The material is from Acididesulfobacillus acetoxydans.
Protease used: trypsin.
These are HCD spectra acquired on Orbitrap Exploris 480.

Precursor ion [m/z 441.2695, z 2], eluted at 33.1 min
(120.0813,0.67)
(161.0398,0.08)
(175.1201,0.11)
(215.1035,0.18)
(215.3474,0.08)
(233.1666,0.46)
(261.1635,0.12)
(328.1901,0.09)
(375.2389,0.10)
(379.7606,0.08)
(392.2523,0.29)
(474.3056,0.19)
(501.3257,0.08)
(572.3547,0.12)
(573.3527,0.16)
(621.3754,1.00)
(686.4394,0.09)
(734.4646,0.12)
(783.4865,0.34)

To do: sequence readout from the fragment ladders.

The neutral mass calculated from the precursor m/z 441.2695 and charge 2+ is 880.524 Da.

From a start of water plus a proton (19.018), the y ions read from the C-terminal end:
y1 175.1201: +156.1023 = R
y3 375.2389: +200.1188 = a gap that may be L/I + S, or T + V (this step gives no order)
y4 474.3056: +99.0667 = V
y5 621.3754: +147.0698 = F
y6 734.4646: +113.0892 = L/I
Intact peptide (MH+) less the final y ion: 147.07 = F

Combined: FLFV[200.1188]R. These steps give only the mass of each gap. L is written for L/I.

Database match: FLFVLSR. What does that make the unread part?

200.1188 = LS (calculated 200.116)
The whole peptide comes to 880.517 Da, against 880.524 measured.

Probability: 99%
Ions assigned: 621.3754 y5; 120.0813 Imm-F; 233.1666 a2; 474.3056 y4; 734.4646 y6; 261.1635 b2; 175.1201 y1; 375.2389 y3